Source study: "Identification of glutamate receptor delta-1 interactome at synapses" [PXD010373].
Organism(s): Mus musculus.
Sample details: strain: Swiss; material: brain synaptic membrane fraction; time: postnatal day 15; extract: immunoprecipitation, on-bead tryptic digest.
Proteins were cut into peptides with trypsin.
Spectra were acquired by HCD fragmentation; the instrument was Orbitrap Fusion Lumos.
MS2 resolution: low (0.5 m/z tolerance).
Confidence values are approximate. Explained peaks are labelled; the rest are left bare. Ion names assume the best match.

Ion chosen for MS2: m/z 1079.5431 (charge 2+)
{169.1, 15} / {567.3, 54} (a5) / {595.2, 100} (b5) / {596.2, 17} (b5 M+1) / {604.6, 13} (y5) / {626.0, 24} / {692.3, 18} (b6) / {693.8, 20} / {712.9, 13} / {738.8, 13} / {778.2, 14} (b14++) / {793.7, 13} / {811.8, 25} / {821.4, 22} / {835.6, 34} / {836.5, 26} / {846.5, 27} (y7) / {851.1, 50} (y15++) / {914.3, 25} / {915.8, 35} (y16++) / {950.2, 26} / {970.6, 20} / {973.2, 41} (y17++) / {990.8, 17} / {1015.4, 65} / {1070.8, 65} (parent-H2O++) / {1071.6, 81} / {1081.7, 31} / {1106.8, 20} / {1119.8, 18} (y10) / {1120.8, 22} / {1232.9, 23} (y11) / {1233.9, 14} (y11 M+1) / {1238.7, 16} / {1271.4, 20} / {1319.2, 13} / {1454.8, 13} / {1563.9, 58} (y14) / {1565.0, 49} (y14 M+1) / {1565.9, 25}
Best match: VNDEHPAYLASDEITTVRK (99%)
Modifications: none
Molecular formula: C93H148N26O33
Theoretical neutral mass: 2157.0702 Da
Precursor mass error: +0.7 ppm
Matched intensity: 50%
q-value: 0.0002